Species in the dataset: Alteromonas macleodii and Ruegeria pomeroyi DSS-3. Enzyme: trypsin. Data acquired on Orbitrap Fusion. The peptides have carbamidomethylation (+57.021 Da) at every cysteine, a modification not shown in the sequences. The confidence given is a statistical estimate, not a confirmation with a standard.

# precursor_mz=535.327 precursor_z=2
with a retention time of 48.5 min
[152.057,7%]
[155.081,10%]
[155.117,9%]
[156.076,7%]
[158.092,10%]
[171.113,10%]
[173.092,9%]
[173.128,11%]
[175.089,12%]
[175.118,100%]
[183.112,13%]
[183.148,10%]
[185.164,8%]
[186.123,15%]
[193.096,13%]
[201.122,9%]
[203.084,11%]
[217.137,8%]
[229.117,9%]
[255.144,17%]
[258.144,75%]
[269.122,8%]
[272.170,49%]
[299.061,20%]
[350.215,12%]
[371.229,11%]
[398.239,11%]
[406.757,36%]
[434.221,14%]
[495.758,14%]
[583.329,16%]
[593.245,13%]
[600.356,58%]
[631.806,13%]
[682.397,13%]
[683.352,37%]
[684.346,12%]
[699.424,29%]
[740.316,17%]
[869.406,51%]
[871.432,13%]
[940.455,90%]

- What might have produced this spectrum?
  * SGIIVATRPR, 0.99

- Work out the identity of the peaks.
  {"155.081": "internal AT-H2O", "158.092": "y1-NH3", "171.113": "internal GI", "173.092": "internal AT", "175.118": "y1", "255.144": "y2-NH3", "258.144": "b3", "272.170": "y2", "350.215": "y6^2", "371.229": "b4", "406.757": "y7^2", "583.329": "y5-NH3", "600.356": "y5", "682.397": "y6-NH3", "699.424": "y6"}

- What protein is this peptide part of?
  Peptidase M23 domain-containing protein (SPO3811, Q5LLW0, Ruegeria pomeroyi), residues 261 to 270.

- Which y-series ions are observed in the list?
  y1, y2, y5, y6 and y7.

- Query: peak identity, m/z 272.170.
  m/z 272.170 is assigned as y2, that is, the last 2 residues (PR), charge 1+.

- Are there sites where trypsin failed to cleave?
  None were missed.